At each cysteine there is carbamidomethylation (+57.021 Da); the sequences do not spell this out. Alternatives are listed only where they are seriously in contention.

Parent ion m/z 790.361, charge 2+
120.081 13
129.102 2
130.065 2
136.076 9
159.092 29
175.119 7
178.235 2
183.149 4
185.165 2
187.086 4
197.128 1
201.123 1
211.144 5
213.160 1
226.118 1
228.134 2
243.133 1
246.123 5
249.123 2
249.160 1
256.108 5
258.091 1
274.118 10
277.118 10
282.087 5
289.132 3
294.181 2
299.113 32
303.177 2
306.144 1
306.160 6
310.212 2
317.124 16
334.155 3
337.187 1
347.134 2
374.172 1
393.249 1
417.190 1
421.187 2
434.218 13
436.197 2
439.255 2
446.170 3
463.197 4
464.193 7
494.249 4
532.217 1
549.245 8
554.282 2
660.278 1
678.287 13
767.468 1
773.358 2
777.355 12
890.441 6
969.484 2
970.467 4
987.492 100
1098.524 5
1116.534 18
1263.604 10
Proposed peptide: (carb)-SWFEPLVEDMQR [high]
Modifications: carbamylation on the N-terminus
Monoisotopic mass: 1578.7137 Da
Share of listed intensity explained: 84%
Cleavages seen: 10 of 11
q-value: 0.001
Protein: Apolipoprotein E (APOE, P02649)
Measured neutral mass: 1578.707 Da
Residues whose order the peaks leave open: S1-W2
Ion assignments: y8+ (987.492) | b2-H2O+ (299.113) | immonium W (159.092) | y9+ (1116.534) | b2+ (317.124) | y3+ (434.218) | y5+ (678.287) | immonium F (120.081) | y6+ (777.355) | y10+ (1263.604) | internal-FE (277.118) | y4+ (549.245) | b3+ (464.193) | y1+ (175.119) | y7+ (890.441) | internal-WF-CO (306.160) | internal-PL (211.144) | y9-H2O+ (1098.524) | internal-PL-CO (183.149) | y8++ (494.249) | internal-WFE (463.197) | y8-NH3+ (970.467) | a2+ (289.132) | internal-WF (334.155) | internal-PLVED (554.282) | a3+ (436.197) | internal-EPLV (439.255) | internal-PLV (310.212) | y8-H2O+ (969.484) | internal-FE-CO (249.123) | internal-LV-CO (185.165) | y2+ (303.177) | internal-LV (213.160) | y4-NH3+ (532.217) | internal-FEP (374.172) | y5-H2O+ (660.278) | y3-NH3+ (417.190)

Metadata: The sample was prepared from Homo sapiens. Sample conditions: material: annulus fibrosus; treatment: ex vivo explant culture with heavy arginine and lysine in hypoxia (1% oxygen); time: 7 days; medium: arginine- and lysine-free alpha-MEM with 10% dialysed FBS, Arg6 and Lys4. Peptides were produced with trypsin as the protease. Spectra from Orbitrap Fusion Lumos, fragmentation method HCD.